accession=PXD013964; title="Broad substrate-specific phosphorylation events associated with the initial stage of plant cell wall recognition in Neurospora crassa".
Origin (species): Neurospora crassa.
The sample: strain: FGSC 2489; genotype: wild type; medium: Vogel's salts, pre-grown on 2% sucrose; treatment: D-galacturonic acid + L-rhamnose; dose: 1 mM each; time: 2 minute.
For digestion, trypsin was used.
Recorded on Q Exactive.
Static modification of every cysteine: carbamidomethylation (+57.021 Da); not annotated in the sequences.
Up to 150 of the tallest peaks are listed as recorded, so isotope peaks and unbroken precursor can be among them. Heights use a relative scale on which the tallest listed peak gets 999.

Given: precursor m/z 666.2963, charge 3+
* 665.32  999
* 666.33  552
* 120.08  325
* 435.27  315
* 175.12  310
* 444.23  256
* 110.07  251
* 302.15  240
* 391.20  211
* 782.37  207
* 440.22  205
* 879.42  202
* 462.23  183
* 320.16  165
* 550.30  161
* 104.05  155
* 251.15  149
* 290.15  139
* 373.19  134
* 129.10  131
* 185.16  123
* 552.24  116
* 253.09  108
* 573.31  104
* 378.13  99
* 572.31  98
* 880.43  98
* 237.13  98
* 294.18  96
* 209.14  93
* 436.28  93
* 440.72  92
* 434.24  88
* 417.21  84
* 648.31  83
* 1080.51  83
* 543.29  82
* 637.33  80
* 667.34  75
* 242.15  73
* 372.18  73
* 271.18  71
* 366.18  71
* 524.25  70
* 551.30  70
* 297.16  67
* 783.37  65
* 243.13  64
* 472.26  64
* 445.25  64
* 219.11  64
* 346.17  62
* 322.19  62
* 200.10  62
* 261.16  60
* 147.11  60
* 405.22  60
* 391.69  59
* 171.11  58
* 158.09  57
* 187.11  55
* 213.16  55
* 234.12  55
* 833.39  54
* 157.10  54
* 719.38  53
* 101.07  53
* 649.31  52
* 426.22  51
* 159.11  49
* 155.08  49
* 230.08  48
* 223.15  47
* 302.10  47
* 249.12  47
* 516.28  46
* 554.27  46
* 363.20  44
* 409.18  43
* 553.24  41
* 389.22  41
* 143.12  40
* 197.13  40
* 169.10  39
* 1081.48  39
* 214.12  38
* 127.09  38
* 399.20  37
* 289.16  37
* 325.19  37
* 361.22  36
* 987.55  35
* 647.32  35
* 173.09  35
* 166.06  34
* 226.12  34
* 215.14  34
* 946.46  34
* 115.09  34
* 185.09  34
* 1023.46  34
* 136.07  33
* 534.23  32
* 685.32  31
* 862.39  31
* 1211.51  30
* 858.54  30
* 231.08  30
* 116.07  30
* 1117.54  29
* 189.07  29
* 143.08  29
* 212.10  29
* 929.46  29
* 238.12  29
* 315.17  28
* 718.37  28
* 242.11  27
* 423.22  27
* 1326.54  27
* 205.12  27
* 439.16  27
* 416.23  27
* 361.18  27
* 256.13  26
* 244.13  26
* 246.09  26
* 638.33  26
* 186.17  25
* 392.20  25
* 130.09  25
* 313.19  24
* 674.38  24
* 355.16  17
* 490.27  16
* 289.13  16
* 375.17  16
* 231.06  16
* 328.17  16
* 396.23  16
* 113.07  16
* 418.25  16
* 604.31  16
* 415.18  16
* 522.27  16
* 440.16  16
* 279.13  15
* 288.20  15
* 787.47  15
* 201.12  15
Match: VGMGPSAADMGGSPPMQHNR [99%]
Modifications: none; Precursor mass error: -2.1 ppm; Intensity explained: 21%; Cleavages seen: 11 of 19; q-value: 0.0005; Organism: Neurospora crassa; Neutral mass: 1995.867 Da; Residues whose order the peaks leave open: V1-G2, M3-A8, D9-M10, G12-S13
Peak assignments:
- y1 +R, 175.12
- y2 +N, 289.16
- y3 +H, 426.22
- y4 +Q, 554.27
- y5 +M, 685.32
- y6 +P, 782.37
- y6 2+, 391.69
- y7 +P, 879.42
- y7 2+, 440.22
- y9 +GS, 1023.46
- y10 +G, 1080.51
- y12 +DM, 1326.54
- b2 +VG, 157.10
- y1-NH3, 158.09
- y7-NH3, 862.39
- a2, 129.10
- int(PSA-H2O), 238.12
- int(GPS), 242.11
- int(GMG), 246.09
- int(PSA), 256.13
- imm. Q, 101.07
- imm. M, 104.05
- imm. H, 110.07
- y7 2+ M+1, 440.72
- y6 M+1, 783.37
- y7 M+1, 880.43